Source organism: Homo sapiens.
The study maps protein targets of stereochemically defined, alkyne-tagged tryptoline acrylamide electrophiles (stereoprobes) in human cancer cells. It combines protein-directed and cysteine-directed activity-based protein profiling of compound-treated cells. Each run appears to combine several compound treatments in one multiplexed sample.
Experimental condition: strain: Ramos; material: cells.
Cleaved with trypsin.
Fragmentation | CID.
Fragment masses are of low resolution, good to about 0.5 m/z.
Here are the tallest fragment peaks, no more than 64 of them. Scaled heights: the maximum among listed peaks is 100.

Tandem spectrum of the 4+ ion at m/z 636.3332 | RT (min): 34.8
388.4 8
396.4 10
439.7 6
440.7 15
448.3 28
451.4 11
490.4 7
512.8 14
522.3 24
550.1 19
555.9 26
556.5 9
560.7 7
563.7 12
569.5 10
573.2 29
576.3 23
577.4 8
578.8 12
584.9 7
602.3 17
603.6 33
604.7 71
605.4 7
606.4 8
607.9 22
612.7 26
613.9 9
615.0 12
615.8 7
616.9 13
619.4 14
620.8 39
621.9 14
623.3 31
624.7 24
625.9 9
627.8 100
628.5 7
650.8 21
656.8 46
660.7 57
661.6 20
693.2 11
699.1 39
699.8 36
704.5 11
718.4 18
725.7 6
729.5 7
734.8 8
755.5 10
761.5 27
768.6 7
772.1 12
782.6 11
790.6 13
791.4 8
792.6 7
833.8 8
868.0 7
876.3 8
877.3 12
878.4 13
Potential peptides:
#1 (tmtpro)-EHLQIHTGVPFTSSQQGESR - very strong, 99%
Modified residues: a TMTpro tag on the N-terminus
Precursor error: +5.5 ppm
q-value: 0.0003
From protein: Zinc finger and BTB domain-containing protein 2 (ZBTB2, Q8N680)
Residues: 271-290
Taxon: Homo sapiens
Peak annotations: 448.3 y4+ | 576.3 y5+ | 704.5 y6+ | 878.4 y8+ | 439.7 y8++ | 490.4 y9++ | 563.7 y10++ | 660.7 b9++ | 782.6 b11++ | 699.1 b16+++ | 577.4 y5+ isotope